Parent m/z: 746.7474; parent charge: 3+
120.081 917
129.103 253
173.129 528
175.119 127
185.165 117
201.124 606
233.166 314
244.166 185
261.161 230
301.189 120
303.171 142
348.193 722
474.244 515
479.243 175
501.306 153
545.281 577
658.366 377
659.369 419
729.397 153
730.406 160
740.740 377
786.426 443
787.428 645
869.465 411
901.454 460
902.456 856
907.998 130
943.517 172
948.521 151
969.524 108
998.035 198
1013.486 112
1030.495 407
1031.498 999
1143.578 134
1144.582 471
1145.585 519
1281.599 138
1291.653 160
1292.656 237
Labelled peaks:
129.103	y1-H2O
244.166	y2
301.189	y3
479.243	b8++
501.306	y5
740.740	precursor-H2O+++
869.465	b15++
969.524	b17++
998.035	b18++
Proposed peptide: ELERESGRPLTILQDLSGPK (60%)
Precursor neutral mass: 2237.220 Da
Probably mixed in: SLFLEDGALAGQNR/2 at m/z 745.89, with y1 175.119, b2 201.124, b3 348.193, y4 474.244, y5 545.281, y6 658.366, y8 786.426, y9 901.454, y10 1030.495, y11 1143.578

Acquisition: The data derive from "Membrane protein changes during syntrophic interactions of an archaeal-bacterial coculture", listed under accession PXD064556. Organisms in this study: Nitratidesulfovibrio vulgaris str. Hildenborough and Methanococcus maripaludis S2. Conditions of this sample: material: whole cells; medium: CCMA medium, anaerobic, 37 °C; time: stationary phase. The proteins underwent trypsin digestion. These are HCD spectra acquired on Orbitrap Exploris 480.